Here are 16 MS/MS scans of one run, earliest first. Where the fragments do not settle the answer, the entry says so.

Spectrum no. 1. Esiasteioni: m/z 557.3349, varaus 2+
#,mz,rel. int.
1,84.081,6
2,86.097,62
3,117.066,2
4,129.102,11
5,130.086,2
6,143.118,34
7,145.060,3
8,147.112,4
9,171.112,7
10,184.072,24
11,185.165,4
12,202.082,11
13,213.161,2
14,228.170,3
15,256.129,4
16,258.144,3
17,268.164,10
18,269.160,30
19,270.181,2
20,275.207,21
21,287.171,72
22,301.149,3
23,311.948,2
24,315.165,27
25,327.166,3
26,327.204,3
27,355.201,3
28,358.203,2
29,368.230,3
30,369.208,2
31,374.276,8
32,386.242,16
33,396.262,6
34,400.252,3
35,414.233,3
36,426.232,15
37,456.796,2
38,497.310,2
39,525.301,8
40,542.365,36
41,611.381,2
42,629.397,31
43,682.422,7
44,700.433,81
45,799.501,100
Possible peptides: {"GSGIVASPAVKK": 0.99}
Annotated peaks: imm(K-NH3) 84.081, imm(L/I) 86.097, a2 117.066, y1-H2O 129.102, y1-NH3 130.086, internal GI-CO 143.118, b2 145.060, y1 147.112, internal GI 171.112, b3-H2O 184.072, internal IV-CO 185.165, b3 202.082, internal IV 213.161, internal VK 228.170, internal ASP 256.129, internal SGI 258.144, internal PAV 268.164, internal GIV 270.181, y2 275.207, a4 287.171, b4 315.165, internal ASPA 327.166, y3 374.276, internal PAVK 396.262, y8++ 400.252, b5 414.233, y9++ 456.796, y5 542.365, y6-H2O 611.381, y6 629.397, y7-H2O 682.422, y7 700.433, y8 799.501

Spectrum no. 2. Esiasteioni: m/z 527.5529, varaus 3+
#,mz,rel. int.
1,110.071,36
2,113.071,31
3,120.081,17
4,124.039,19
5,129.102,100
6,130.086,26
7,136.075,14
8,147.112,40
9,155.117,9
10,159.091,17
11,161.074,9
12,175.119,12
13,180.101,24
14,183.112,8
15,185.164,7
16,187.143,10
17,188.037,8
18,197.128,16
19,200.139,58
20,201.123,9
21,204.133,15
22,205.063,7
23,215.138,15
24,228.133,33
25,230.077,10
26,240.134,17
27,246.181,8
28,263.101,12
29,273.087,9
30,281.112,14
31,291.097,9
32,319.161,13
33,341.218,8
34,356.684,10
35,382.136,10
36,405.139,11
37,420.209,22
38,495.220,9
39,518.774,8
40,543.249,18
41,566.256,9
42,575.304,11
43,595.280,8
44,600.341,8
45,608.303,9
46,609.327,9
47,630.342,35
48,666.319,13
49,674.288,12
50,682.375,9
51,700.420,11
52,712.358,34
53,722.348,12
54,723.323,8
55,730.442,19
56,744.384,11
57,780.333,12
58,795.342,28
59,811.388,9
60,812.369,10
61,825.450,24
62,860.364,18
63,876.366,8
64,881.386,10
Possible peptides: {"GM(ox)NDSTVWMSHGDK": 0.90}
Annotated peaks: imm(H) 110.071, y1-H2O 129.102, y1-NH3 130.086, y1 147.112, imm(W) 159.091, b2 205.063, y3 319.161, y5 543.249, y6 674.288, y7 860.364

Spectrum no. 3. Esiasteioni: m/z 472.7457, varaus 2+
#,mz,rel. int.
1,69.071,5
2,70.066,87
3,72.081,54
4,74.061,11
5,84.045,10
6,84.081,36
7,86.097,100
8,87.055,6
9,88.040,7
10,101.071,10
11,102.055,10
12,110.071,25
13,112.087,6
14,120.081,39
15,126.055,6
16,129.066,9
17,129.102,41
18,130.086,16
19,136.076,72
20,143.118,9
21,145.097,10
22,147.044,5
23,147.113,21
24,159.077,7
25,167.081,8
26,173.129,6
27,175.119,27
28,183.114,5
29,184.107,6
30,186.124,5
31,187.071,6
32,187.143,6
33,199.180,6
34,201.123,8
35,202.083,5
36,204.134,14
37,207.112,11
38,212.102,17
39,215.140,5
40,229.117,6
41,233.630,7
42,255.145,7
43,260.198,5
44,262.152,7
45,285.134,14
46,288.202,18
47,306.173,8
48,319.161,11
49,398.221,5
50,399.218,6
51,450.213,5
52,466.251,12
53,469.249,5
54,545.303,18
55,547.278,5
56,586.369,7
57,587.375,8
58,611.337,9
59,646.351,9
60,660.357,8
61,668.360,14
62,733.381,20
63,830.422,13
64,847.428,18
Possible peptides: {"FHLLDGDK": 0.95}
Annotated peaks: imm(K-NH3) 84.081, imm(L/I) 86.097, imm(D) 88.040, imm(H) 110.071, imm(F) 120.081, y1-H2O 129.102, y1-NH3 130.086, y1 147.113, b2 285.134, y3 319.161, b3 398.221, y7++ 399.218, y5 547.278, y6 660.357

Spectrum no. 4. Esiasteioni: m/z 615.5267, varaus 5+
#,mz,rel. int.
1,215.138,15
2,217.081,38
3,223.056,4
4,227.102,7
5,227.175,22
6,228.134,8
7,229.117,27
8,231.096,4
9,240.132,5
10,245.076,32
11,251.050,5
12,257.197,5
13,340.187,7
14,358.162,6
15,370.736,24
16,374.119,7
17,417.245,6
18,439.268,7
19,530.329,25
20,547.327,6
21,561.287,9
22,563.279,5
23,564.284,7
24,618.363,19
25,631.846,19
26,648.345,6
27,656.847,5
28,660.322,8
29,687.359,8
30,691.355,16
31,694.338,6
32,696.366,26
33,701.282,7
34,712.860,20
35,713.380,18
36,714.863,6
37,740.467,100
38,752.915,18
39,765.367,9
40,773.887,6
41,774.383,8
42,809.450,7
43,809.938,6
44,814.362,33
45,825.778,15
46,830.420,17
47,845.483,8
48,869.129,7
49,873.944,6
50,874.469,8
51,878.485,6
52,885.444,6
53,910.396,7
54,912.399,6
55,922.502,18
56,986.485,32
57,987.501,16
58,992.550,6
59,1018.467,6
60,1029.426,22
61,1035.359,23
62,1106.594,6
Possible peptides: {"ILDEETDSAKKPEIIEGVNDHPILIER": 0.99}
Annotated peaks: b2 227.175, internal PEI 340.187, internal LDE 358.162, y6++ 370.736, internal DEE 374.119, y3 417.245, y7++ 439.268, y4 530.329, y11++ 631.846, y12-H2O++ 687.359, y12++ 696.366, y6 740.467, y13++ 752.915, y14++ 809.450, y16++ 922.502, y8 992.550, y9 1106.594

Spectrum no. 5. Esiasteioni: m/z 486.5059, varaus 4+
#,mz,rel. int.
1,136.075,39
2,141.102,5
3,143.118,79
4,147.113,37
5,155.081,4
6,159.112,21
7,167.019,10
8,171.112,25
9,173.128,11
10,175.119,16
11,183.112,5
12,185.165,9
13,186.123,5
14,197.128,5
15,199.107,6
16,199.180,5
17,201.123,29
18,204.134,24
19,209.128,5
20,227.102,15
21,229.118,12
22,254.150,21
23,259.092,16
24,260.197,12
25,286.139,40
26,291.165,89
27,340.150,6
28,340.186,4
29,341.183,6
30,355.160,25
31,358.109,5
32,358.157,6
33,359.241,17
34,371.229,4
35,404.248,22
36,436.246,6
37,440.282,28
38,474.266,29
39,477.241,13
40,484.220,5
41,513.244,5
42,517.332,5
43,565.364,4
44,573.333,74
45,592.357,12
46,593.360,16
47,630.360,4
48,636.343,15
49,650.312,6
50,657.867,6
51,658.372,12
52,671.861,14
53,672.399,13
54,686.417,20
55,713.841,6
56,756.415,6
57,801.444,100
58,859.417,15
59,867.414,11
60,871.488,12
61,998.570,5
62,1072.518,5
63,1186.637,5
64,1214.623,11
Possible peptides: {"NGPYKDLFHPEQLISGK": 0.90}
Annotated peaks: imm(Y) 136.075, y1 147.113, y2-H2O 186.123, y2 204.134, y3 291.165, internal PEQ 355.160, internal LISG 371.229, y4 404.248, y8++ 436.246, internal DLFH 513.244, y5 517.332, b12++ 713.841, y13++ 756.415, y8 871.488, b9 1072.518
Another precursor seems to contribute: GIDIVDLAR (2+, m/z 486.28): b2 171.112, y1 175.119, b3 286.139, y3 359.241, y4 474.266, y5 573.333, y6 686.417, y7 801.444

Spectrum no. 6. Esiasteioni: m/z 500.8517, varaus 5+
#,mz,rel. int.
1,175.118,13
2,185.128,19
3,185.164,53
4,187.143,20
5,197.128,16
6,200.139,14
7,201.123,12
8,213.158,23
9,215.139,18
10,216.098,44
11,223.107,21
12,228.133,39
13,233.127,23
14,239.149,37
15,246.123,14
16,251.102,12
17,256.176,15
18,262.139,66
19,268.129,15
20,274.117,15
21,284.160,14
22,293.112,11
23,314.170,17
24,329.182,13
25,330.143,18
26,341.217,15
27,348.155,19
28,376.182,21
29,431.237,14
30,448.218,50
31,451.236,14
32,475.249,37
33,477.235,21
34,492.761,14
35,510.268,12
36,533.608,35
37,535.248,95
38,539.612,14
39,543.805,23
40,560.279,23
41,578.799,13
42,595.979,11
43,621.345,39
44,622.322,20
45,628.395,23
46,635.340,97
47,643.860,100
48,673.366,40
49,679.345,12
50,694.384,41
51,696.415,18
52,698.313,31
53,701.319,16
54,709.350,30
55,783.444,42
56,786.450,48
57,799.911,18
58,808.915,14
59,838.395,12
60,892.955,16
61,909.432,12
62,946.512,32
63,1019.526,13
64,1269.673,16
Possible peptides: {"VRPFKFEDIHPYSVSYSWDK": 0.90}
Annotated peaks: y3-NH3++ 216.098, b2-NH3 239.149, b2 256.176, y2 262.139, y4++ 268.129, internal PYS-H2O 330.143, internal PYS 348.155, y3 448.218, b8++ 510.268, y4 535.248, b13+++ 539.612, b5 628.395, b10++ 635.340, y5 698.313, b13-H2O++ 799.911, b13++ 808.915, b15-H2O++ 892.955, b8 1019.526, b10 1269.673
Another precursor seems to contribute: AIEYIAESFVNDK (3+, m/z 500.25): b2 185.128, b3 314.170, y3 376.182, y4 475.249, b4 477.235, y5 622.322, y6 709.350, y7 838.395, y8 909.432

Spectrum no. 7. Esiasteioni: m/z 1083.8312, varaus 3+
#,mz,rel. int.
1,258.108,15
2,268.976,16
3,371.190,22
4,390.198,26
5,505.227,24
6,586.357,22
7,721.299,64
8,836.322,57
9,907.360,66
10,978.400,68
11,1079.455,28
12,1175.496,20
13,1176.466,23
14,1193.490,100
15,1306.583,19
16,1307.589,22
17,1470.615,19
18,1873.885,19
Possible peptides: {"AIIDADSITQHPDFQQYLNTAADTDDNEK": 0.90}
Annotated peaks: internal AAD 258.108, y3 390.198, y4 505.227, y6 721.299, y7 836.322, y8 907.360, y9 978.400, y10 1079.455, y20++ 1175.496, y11-NH3 1176.466, y11 1193.490, y12 1306.583, y12 isotope 1307.589

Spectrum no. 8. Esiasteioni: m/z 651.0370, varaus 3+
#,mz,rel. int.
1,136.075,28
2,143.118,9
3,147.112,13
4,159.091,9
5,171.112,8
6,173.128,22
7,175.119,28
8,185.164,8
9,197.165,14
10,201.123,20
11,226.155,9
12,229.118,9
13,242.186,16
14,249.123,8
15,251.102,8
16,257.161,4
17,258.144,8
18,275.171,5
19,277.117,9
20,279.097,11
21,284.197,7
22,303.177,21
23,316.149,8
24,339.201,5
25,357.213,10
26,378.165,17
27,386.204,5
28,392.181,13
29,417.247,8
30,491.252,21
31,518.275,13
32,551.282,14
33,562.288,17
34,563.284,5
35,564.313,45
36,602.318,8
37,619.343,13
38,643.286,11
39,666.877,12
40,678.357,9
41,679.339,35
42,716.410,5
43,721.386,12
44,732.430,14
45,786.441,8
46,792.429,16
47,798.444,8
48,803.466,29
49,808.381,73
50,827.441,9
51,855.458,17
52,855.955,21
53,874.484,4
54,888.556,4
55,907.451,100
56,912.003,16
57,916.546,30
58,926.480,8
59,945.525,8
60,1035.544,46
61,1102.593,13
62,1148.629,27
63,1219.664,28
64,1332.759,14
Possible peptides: {"KLDYVLALKVEDFLER": 0.99}
Annotated peaks: imm(Y) 136.075, y1 175.119, internal LD-CO 201.123, internal LD 229.118, b2 242.186, internal DY-CO 251.102, internal DY 279.097, internal VLA 284.197, b3-H2O 339.201, b3 357.213, internal DYV 378.165, internal LDY 392.181, y3 417.247, internal LDYV 491.252, y8++ 518.275, y4 564.313, b5-NH3 602.318, b5 619.343, y11++ 666.877, y5 679.339, y12++ 716.410, b6 732.430, b7-NH3 786.441, b7 803.466, y6 808.381, y14++ 855.458, y14++ isotope 855.955, a8 888.556, y7 907.451, y15++ 912.003, b8 916.546, y8 1035.544, y9 1148.629, y10 1219.664, y11 1332.759

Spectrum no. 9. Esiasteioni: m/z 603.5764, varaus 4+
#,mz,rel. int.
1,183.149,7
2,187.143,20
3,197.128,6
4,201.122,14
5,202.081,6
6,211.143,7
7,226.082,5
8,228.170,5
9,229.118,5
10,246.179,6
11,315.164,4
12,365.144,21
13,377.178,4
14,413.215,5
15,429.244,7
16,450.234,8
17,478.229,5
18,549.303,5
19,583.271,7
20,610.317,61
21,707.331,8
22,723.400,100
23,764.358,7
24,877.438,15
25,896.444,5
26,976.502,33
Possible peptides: {"KVSNYDGLVKDINEILSNYVK": 0.90}
Annotated peaks: internal LS 201.122, internal SN 202.081, b2-NH3 211.143, b2 228.170, internal DI 229.118, y2 246.179, internal LSN 315.164, internal SNY 365.144, internal NYV 377.178, b4 429.244, internal LSNY 478.229, y5 610.317, b6 707.331, y6 723.400, b7 764.358, b8 877.438, b9 976.502

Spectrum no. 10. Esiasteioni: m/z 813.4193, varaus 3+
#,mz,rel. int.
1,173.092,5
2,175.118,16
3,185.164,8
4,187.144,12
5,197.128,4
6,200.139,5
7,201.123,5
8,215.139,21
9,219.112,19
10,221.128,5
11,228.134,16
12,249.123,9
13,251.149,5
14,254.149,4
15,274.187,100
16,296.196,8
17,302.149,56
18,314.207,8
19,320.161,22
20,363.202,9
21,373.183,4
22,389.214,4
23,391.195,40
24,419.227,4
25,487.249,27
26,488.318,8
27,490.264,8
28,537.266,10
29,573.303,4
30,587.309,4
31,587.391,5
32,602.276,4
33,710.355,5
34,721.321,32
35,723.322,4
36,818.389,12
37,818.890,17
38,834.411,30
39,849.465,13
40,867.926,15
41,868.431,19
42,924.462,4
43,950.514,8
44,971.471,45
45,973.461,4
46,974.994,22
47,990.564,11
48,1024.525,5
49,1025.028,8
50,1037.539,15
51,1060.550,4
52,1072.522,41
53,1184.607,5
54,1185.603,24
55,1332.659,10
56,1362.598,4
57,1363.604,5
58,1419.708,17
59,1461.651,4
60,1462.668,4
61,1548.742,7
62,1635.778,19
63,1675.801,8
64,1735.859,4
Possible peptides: {"ATFAVTLVSESFLTHLSNMDVR": 0.99}
Annotated peaks: b2 173.092, y1 175.118, internal TL-CO 187.144, internal TL-H2O 197.128, internal VT 201.123, internal TL 215.139, internal FA 219.112, internal TF-CO 221.128, internal TF 249.123, internal HL 251.149, y2 274.187, internal VTL-H2O 296.196, b3-H2O 302.149, internal VTL 314.207, b3 320.161, a4 363.202, b4-H2O 373.183, y3 389.214, b4 391.195, internal TFAV 419.227, b5 490.264, b6-H2O 573.303, y12++ 710.355, y6 721.321, y14++ 818.389, y14++ isotope 818.890, y7 834.411, y15++ 867.926, y15++ isotope 868.431, y16++ 924.462, y8 971.471, y17++ 974.994, y18++ 1024.525, y18++ isotope 1025.028, y9 1072.522, y10 1185.603, y11 1332.659, y12 1419.708, y13 1548.742, y14 1635.778

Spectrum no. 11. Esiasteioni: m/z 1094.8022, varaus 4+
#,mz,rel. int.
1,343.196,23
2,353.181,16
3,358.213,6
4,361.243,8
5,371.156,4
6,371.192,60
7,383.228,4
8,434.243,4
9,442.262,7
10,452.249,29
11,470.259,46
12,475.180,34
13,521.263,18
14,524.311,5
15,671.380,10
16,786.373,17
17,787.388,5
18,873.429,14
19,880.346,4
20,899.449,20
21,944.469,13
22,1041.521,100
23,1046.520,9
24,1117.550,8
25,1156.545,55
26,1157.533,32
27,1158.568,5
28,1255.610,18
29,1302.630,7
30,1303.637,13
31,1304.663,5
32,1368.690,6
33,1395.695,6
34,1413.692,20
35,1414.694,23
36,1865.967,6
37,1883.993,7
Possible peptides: {"SSPVVPFDDPTLLFANAGMNQYKPIFLGTVDPASDFYTLK": 0.90}
Annotated peaks: a4 343.196, b4-H2O 353.181, internal PIF 358.213, y3 361.243, internal DPAS 371.156, b4 371.192, internal SPVV 383.228, a5 442.262, b5-H2O 452.249, b5 470.259, internal PFDD 475.180, y9++ 521.263, y4 524.311, y5 671.380, y7 873.429, y8 944.469, y9 1041.521, y10 1156.545, b12 1255.610, b13 1368.690, y25++ 1395.695, y13 1413.692, y13 isotope 1414.694, y17-H2O 1865.967, y17 1883.993

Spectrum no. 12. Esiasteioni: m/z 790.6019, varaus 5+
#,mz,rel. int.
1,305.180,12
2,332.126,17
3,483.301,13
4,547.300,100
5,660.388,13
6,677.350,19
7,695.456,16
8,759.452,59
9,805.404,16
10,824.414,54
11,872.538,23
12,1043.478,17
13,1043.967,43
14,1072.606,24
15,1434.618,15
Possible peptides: {"AMEVDEKPTETYSDVGGLDKQIEELVEAIVLPM(ox)KR": 0.60}
Annotated peaks: b3 332.126, y4-CH4SO 483.301, y4 547.300, y5 660.388, y6-CH4SO 695.456, y6 759.452, y7 872.538, y9 1072.606

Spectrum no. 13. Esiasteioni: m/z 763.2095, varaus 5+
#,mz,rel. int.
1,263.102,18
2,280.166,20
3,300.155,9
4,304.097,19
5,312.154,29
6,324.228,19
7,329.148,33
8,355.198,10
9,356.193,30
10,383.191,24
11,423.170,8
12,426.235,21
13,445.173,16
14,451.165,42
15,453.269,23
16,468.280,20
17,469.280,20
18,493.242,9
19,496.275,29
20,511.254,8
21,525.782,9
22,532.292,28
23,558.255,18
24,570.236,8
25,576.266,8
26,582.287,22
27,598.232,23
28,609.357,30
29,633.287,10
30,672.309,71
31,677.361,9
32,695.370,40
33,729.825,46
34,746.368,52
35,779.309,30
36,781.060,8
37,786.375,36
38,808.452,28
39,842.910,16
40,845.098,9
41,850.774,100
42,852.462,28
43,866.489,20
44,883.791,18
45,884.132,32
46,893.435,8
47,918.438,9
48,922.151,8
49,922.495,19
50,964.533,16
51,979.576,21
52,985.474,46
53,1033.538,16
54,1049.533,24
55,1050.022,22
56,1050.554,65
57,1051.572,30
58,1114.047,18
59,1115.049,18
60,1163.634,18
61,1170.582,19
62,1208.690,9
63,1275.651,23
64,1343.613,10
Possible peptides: {"AGAPVDALINQIVPLLEKGDIIIDGGNSHFPDSNRR": 0.90}
Annotated peaks: internal DAL 300.155, internal PVD 312.154, internal PLL 324.228, internal INQ 356.193, internal APVD 383.191, internal PLLE 453.269, b6-H2O 493.242, internal PVDAL 496.275, b6 511.254, y4 532.292, b7 582.287, internal PVDALI 609.357, y12++ 672.309, b8-H2O 677.361, b8 695.370, y13++ 729.825, y14++ 786.375, b9 808.452, y15++ 842.910, y23+++ 850.774, y24+++ 883.791, y24+++ isotope 884.132, b10 922.495, y18++ 985.474, b11-NH3 1033.538, y19++ 1049.533, b11 1050.554, y20++ 1114.047, b12 1163.634, y21++ 1170.582, y23++ 1275.651, y12 1343.613

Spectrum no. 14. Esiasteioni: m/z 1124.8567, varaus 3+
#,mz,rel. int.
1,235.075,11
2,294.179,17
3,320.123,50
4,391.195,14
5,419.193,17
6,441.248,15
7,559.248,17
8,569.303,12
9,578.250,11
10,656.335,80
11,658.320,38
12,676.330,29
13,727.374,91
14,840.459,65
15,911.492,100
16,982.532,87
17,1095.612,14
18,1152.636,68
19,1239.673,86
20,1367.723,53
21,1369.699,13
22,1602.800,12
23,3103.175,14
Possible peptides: {"GFDVGTVMSM(ox)LSGSGGGSQSM(ox)GASGLAALASQFFK": 0.60, "GFDVGTVM(ox)SM(ox)LSGSGGGSQSMGASGLAALASQFFK": 0.15, "GFDVGTVM(ox)SMLSGSGGGSQSM(ox)GASGLAALASQFFK": 0.15}
The site of the modification is ambiguous.
Annotated peaks (first sequence): internal SM(ox) 235.075, y2 294.179, b3 320.123, a4 391.195, b4 419.193, y3 441.248, b6-H2O 559.248, y4 569.303, y5 656.335, b7-H2O 658.320, b7 676.330, y6 727.374, y7 840.459, y8 911.492, y9 982.532, y10 1095.612, y11 1152.636, y12 1239.673, y14 1367.723

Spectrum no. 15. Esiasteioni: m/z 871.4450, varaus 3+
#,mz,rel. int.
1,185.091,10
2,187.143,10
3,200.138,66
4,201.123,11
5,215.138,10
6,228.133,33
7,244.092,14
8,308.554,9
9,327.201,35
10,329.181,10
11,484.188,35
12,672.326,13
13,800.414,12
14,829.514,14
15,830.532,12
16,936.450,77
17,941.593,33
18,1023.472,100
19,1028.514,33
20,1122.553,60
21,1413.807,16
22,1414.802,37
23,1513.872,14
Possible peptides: {"AGDLDSLKDIFTTLVSPELLSTC(mmts)K": 0.90}
Annotated peaks: internal SP 185.091, internal TL-CO 187.143, internal SL 201.123, internal TL 215.138, b3 244.092, y4 484.188, b7 672.326, b8 800.414, y8 936.450, y9 1023.472, b10 1028.514, y10 1122.553

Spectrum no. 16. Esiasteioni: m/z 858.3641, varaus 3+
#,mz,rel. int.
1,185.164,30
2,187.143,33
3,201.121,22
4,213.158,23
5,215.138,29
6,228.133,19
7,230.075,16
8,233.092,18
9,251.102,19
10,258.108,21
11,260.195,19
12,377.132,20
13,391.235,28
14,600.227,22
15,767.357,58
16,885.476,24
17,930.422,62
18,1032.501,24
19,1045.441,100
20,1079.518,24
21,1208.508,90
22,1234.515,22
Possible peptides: {"ITYSSDYFQEMYDYC(mmts)VQMIK": 0.90}
Annotated peaks: a2 187.143, b2 215.138, internal VQ 228.133, internal YS-H2O 233.092, internal YS 251.102, internal QE 258.108, y2 260.195, y3 391.235, y6 767.357, y7 930.422, y8 1045.441, y9 1208.508, b10 1234.515

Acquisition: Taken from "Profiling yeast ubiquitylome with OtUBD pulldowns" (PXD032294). The sample under study is from Saccharomyces cerevisiae. Sample conditions: material: whole cell lysate, affinity pulldown eluate; medium: YPD; time: mid-exponential phase. Digestion of the proteins employed trypsin. Instrument = Q Exactive.